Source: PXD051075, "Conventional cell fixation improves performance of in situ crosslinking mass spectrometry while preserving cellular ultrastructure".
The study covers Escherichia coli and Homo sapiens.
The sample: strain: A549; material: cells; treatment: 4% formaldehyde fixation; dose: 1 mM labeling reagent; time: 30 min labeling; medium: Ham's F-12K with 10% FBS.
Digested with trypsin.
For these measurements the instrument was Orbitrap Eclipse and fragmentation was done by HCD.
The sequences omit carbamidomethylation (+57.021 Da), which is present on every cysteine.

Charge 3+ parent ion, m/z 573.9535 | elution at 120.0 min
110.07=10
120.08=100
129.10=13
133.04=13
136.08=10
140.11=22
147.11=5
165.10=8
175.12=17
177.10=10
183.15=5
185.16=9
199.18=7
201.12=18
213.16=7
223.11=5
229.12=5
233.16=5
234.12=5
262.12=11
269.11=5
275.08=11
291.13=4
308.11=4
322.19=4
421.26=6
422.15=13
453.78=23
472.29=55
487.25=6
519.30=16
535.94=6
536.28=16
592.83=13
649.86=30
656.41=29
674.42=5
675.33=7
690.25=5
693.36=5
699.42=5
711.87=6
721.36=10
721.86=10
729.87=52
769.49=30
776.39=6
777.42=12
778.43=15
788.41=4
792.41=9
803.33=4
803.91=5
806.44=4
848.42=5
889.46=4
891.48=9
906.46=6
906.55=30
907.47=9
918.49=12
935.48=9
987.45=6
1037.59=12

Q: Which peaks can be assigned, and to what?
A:
120.08: imm. F
472.29: y4
729.87: y11++
906.55: y7
649.86: y10++
769.49: y6
656.41: y5
453.78: y7++
201.12: IS internal
175.12: y1
519.30: y8++
422.15: b4
592.83: y9++
133.04: imm. C(cam)
1037.59: y8
262.12: b3
275.08: CN internal
721.86: y11-NH3++ M+1
721.36: y11-NH3++
110.07: imm. H
535.94: y12+++
234.12: a3
269.11: MH internal
308.11: FC internal

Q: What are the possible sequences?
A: GGFCNFMHLK(prop)PISR
Confidence: probable